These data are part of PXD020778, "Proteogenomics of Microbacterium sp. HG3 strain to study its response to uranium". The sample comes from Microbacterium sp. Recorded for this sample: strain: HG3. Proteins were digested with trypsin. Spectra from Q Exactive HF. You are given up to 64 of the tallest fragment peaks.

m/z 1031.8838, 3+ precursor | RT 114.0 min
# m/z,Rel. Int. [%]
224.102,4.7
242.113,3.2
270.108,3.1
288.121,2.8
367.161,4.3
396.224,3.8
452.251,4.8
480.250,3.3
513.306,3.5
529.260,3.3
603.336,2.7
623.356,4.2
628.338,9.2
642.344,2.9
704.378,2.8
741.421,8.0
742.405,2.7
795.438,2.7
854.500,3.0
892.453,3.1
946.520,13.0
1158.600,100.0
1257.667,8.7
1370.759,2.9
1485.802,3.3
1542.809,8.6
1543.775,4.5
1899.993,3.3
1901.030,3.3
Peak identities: 1158.60: y10, 946.52: y8, 1257.67: y11, 1542.81: y14, 367.16: b4-H2O, 623.36: PLGQQV internal, 396.22: PLGQ internal, 1485.80: y13, 480.25: b5-H2O, 892.45: b9-H2O, 270.11: b3-H2O, 1370.76: y12, 288.12: b3, 603.34: y5
What it could be: {"EGTPLGQQVTAILDKGDLVPDELTSEIVR": "90%"}
Modifications: none
Elemental formula: C134H225N35O48
Error: +1.8 ppm
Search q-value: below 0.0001
Measured neutral mass: 3092.630 Da
Residues whose order the peaks leave open: E1-T3, P4-K15, P20-D21, E22-T24, S25-R29